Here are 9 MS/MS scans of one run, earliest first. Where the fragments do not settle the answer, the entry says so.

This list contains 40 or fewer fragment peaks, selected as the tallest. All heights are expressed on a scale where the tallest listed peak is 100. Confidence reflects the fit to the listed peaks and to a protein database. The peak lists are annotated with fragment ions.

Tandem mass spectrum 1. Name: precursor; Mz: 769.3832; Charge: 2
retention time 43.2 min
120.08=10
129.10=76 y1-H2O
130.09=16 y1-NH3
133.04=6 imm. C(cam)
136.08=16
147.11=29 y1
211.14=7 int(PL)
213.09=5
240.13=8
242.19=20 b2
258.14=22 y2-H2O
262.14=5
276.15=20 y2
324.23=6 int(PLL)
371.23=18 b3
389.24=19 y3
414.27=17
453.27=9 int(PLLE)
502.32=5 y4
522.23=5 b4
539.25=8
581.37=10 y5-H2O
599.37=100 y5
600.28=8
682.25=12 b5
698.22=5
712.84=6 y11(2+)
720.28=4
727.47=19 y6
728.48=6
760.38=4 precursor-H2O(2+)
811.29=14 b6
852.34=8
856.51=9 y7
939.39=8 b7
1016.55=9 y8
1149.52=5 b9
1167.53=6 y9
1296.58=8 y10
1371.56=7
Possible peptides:
1) LKEC[Trioxidation]C[Carbamidomethyl]EKPLLEK, probability 0.90
Formula: C64H112N16O23S2
Precursor error: -0.6 ppm
Protein match: Albumin (ALB, P02768)
Protein's organism: Homo sapiens

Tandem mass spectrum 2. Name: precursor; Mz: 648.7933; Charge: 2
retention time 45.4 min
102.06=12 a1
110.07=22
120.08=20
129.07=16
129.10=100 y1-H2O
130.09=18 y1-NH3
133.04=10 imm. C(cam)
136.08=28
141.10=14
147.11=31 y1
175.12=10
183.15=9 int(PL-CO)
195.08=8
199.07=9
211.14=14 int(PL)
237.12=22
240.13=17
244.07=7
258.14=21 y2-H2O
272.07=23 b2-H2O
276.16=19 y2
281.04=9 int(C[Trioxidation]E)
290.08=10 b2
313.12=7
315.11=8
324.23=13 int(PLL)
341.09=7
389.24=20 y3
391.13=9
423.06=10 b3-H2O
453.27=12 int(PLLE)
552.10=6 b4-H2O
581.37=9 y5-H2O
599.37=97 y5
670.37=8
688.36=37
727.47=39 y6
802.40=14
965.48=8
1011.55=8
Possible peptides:
1) EC[Carbamidomethyl]C[Trioxidation]EKPLLEK, probability 0.90
Formula: C52H89N13O21S2
Precursor error: -1.3 ppm
Protein match: Albumin (ALB, P02768)
Protein's organism: Homo sapiens

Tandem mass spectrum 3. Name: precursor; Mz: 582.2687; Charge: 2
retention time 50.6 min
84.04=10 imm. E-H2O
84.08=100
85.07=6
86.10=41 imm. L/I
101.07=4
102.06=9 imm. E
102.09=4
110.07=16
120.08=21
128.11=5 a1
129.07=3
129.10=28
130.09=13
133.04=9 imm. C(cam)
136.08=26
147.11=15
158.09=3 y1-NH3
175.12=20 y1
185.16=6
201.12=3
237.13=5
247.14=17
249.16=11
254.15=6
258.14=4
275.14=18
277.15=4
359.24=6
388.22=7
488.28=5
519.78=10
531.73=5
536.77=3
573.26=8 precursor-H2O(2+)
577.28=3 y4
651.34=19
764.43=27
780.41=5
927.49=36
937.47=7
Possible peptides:
1) [Acetyl]-LC[Carbamidomethyl]RDELC[Carbamidomethyl]R, probability 0.35

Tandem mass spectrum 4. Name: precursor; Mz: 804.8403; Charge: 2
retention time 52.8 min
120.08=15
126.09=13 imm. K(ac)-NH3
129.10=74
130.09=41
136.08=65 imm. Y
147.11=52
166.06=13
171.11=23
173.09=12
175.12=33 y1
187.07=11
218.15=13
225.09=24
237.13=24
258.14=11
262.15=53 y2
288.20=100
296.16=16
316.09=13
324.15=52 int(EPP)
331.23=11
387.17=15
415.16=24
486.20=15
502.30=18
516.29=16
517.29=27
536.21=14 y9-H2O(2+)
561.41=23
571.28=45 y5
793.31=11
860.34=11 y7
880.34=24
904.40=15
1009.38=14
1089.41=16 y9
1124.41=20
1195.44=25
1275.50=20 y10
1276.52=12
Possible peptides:
1) K[Acetyl]YWNDC[Carbamidomethyl]EPPDSR, probability 0.30
2) [Acetyl]-KYWNDC[Carbamidomethyl]EPPDSR, probability 0.25
The doubt is over which residue is modified.

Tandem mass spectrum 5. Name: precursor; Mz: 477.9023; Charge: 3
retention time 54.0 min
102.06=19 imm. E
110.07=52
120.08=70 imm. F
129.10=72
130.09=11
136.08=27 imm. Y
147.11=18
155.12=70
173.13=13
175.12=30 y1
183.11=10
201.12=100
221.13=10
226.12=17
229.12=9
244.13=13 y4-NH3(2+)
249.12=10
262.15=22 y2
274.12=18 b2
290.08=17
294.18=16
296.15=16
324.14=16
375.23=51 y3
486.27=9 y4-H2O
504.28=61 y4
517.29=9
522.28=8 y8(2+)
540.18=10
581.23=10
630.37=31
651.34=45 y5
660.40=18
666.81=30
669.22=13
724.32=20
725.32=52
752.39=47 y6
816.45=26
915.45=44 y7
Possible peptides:
1) [Carbamyl]-VMDKYTFELSR, probability 0.55

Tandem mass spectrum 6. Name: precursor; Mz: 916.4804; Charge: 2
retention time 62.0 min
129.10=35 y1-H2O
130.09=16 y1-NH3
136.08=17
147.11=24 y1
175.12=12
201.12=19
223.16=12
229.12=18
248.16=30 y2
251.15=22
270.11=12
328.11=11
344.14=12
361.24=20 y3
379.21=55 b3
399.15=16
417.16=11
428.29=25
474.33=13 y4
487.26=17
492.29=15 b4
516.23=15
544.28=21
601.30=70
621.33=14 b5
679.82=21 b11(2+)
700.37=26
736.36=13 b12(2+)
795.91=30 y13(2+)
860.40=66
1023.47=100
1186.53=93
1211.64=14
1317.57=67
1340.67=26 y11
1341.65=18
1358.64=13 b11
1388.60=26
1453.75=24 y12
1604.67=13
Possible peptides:
1) LQHLENELT[Formyl]HDIITK, probability 0.80

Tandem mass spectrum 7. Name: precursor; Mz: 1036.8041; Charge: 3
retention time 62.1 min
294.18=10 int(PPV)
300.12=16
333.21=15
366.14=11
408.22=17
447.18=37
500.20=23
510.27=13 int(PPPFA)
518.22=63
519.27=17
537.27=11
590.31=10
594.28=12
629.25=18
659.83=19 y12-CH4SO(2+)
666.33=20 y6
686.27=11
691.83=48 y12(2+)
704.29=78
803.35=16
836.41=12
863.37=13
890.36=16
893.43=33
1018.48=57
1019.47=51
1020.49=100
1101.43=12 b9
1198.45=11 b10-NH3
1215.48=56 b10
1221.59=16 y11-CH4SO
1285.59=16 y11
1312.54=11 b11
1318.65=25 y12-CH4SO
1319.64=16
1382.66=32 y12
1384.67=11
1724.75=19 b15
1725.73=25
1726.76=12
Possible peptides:
1) GEFYSENHHNPPPFAPPVM[Oxidation]EFPAAHDR with an M+2 precursor, probability 0.60

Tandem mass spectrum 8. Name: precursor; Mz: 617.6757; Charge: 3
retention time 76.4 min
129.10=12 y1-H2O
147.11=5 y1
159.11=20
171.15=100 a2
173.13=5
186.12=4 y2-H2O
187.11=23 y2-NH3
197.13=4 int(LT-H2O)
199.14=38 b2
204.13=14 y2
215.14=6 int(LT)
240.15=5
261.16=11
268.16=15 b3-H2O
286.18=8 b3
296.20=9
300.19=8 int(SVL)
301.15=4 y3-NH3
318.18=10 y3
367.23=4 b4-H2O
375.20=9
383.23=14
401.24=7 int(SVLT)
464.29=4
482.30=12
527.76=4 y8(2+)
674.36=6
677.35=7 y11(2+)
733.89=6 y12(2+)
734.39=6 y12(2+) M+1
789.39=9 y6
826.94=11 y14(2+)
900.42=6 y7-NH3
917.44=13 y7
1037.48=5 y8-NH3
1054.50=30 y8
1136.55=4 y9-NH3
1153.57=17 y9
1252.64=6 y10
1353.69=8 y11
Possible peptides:
1) VVSVLTVVHQD[Carbamidomethyl]WLNGK, probability 0.35
2) VVSVLTVVHQDWLNGK[Carbamidomethyl], probability 0.15
The doubt is over which residue is modified.

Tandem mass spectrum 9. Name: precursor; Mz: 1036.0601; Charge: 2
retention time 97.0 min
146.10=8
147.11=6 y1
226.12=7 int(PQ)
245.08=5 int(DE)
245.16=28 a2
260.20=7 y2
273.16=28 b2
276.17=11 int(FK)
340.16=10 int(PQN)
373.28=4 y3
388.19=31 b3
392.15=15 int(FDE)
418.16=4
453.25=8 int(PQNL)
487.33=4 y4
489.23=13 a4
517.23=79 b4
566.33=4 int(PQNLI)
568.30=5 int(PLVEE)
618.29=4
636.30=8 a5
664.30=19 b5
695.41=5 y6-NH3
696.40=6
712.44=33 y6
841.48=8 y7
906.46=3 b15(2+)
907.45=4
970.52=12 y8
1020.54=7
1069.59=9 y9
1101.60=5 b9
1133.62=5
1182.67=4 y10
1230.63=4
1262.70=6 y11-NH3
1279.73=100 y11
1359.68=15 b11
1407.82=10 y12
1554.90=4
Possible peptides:
1) [Delta:H(2)C(2)]-VFDEFKPLVEEPQNLIK, probability 0.90
Precursor error: +0.9 ppm
Protein match: Albumin (ALB, P02768)
Protein's organism: Homo sapiens

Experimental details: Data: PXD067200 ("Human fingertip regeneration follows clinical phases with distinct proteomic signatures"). Organism of origin: Homo sapiens. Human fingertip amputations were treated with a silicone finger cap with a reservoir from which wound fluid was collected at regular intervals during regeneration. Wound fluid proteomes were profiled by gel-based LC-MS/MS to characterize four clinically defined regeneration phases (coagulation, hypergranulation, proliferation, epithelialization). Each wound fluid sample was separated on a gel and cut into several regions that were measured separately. Sample details: material: wound fluid; clinical group: fingertip amputation wound; treatment: silicone finger cap. Digestion of the proteins employed trypsin. For these measurements the instrument was Q Exactive HF.